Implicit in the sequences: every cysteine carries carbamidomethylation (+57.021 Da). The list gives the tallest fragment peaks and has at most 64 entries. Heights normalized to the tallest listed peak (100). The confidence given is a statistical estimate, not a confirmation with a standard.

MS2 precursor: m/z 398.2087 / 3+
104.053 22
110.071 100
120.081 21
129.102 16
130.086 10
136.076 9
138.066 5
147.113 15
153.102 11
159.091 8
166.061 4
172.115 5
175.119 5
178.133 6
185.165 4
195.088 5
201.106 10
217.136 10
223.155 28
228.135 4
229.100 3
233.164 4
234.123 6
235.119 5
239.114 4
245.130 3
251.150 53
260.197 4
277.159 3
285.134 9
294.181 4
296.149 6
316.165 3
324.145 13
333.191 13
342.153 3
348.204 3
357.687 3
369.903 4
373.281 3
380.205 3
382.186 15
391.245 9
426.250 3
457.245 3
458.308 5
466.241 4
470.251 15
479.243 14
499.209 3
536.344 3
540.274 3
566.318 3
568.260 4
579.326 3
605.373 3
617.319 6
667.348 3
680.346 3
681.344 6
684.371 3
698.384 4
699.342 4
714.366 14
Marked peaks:
mz,ion
104.05,M immonium
110.07,H immonium
120.08,F immonium
129.10,y1-18
130.09,y1-17
147.11,y1
159.09,W immonium
201.11,int(PM-28)
223.16,a2
229.10,int(PM)
245.13,int(PF)
251.15,b2
285.13,int(FH)
296.15,int(HW-28)
316.17,y2-17
324.15,int(HW)
333.19,y2
348.20,b3
357.69,y5^2
382.19,int(PFH)
470.25,y3
479.24,b4
617.32,y4
714.37,y5
Call: HLPMPFHWK
Certainty: 0.99
Not ruled out: none
PTMs: none; Theoretical neutral mass: 1191.6012 Da; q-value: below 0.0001; Measured neutral mass: 1191.604 Da; Stretches of unproven order: H1-L2

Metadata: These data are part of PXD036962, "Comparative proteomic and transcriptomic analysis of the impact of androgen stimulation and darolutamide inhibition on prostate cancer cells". The origin of the sample is Homo sapiens. Conditions of this sample: strain: VCaP; material: prostate cancer cell line. The peptides result from digestion with trypsin. Precursors were fragmented using HCD; instrument: Q Exactive Plus.